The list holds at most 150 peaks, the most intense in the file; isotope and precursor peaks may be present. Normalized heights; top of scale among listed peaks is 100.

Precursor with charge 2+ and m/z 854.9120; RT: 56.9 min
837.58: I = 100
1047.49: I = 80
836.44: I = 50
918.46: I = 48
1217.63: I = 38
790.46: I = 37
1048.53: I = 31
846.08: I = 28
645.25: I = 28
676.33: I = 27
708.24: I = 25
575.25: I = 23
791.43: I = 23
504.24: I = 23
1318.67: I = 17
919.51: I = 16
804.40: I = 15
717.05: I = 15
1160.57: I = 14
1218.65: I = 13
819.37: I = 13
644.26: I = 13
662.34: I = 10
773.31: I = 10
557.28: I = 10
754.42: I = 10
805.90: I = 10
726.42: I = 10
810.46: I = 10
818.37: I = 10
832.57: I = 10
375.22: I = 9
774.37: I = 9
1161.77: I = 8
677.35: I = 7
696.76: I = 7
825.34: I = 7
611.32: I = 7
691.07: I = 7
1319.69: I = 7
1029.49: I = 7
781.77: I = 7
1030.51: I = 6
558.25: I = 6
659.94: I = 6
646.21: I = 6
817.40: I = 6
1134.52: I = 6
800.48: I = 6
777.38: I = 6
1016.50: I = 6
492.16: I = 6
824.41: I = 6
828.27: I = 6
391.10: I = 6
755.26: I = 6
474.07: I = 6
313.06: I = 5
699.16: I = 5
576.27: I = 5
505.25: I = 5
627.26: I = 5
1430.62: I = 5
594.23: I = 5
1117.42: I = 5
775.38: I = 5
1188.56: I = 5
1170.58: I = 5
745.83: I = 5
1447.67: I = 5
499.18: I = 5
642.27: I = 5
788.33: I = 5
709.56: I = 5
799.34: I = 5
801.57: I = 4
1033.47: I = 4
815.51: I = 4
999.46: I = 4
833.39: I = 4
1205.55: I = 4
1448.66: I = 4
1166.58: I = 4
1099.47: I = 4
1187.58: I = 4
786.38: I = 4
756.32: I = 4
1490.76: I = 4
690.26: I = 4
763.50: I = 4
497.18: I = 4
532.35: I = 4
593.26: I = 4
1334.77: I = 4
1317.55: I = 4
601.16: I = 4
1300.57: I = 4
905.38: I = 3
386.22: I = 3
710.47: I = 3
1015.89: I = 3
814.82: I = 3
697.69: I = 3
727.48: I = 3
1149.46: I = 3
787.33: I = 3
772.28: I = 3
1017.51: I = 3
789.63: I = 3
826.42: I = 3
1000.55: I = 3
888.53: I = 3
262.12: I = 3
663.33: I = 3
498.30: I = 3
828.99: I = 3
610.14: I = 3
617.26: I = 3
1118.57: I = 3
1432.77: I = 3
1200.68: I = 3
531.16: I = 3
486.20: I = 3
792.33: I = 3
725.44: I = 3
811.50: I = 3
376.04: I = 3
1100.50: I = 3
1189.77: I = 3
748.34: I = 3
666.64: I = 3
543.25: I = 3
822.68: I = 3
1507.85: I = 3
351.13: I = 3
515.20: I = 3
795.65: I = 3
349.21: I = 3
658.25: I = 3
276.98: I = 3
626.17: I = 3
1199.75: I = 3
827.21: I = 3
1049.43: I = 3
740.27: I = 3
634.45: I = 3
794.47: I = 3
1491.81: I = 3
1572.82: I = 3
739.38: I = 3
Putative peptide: FENTGIENQTAELSR 99%
Chemical formula: C71H113N21O28
Theoretical neutral mass: 1707.8064 Da
Error: +1.8 ppm
Share of listed intensity explained: 48%
Cleavages seen: 12 of 14
Organism: Thermaerobacillus caldiproteolyticus
Order not shown by the fragments: F1-E2, S14-R15
Annotated peaks:
- y2, 262.12
- y3, 375.22
- y3 isotope, 376.04
- b3, 391.10
- b4, 492.16
- y4, 504.24
- y4 isotope, 505.25
- b5-H2O, 531.16
- y5-H2O, 557.28
- y5, 575.25
- y5 isotope, 576.27
- b6-H2O, 644.26
- b6-NH3, 645.25
- b6-NH3 isotope, 646.21
- b6, 662.34
- b6 isotope, 663.33
- y6, 676.33
- y6 isotope, 677.35
- y13++, 717.05
- b7-H2O, 773.31
- y7-H2O, 786.38
- y7, 804.40
- p-H2O++, 846.08
- b8, 905.38
- y8, 918.46
- y8 isotope, 919.51
- b9-NH3, 1016.50
- b9-NH3 isotope, 1017.51
- y9-H2O, 1029.49
- b9, 1033.47
- y9, 1047.49
- y9 isotope, 1048.53
- b10-NH3, 1117.42
- b10-NH3 isotope, 1118.57
- b10, 1134.52
- y10, 1160.57
- y10 isotope, 1161.77
- b11-H2O, 1187.58
- b11-NH3, 1188.56
- b11, 1205.55
- y11, 1217.63
- y11 isotope, 1218.65
- b12-NH3, 1317.55
- y12, 1318.67
- y12 isotope, 1319.69
- b13-NH3, 1430.62
- y13, 1432.77
- b13, 1447.67
- b13 isotope, 1448.66

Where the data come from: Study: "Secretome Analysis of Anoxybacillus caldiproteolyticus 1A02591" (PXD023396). organism=Thermaerobacillus caldiproteolyticus. Sample conditions: strain: 1A02591; material: culture supernatant (secretome); medium: casein medium (0.3% casein, 0.2% yeast extract, artificial seawater, pH 7.5); time: 12 h growth at 55°C; extract: TCA/acetone precipitated proteins, trypsin digest; genome: JAEILW000000000. Digestion: trypsin. How were the spectra acquired? On LTQ Orbitrap Elite, using CID. Fragment tolerance: 0.5 m/z.